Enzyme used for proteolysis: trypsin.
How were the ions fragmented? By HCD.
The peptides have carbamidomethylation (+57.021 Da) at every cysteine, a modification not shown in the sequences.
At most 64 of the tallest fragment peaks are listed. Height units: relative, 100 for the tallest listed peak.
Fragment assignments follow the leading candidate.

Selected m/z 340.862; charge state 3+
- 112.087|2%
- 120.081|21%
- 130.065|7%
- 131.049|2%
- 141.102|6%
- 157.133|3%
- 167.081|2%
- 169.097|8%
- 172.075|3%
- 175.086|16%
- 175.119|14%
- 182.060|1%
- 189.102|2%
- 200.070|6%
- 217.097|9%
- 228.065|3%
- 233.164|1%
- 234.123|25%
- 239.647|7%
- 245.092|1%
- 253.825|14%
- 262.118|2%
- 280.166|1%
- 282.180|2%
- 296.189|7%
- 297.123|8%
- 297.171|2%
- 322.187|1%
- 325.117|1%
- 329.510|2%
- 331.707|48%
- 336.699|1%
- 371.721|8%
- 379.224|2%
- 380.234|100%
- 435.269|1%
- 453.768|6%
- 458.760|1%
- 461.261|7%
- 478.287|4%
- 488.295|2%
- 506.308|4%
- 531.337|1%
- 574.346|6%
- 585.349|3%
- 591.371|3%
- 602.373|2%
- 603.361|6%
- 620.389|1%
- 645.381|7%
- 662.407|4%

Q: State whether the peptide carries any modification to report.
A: No, none.

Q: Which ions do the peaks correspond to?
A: 175.119 (y1), 478.287 (y3), 239.647 (y3(2+)), 591.371 (y4), 296.189 (y4(2+)), 662.407 (y5), 331.707 (y5(2+)), 380.234 (y6(2+)), 253.825 (y6(3+)), 453.768 (y7(2+)), 262.118 (b2), 461.261 (y3-17), 574.346 (y4-17), 645.381 (y5-17), 371.721 (y6-17(2+)), 245.092 (b2-17), 234.123 (a2), 141.102 (int. PA-28), 169.097 (int. PA), 282.180 (int. PAI), 488.295 (int. AIFR), 585.349 (int. PAIFR), 112.087 (immonium R-17), 120.081 (immonium F)

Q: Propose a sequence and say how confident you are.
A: NFPAIFRR (0.99)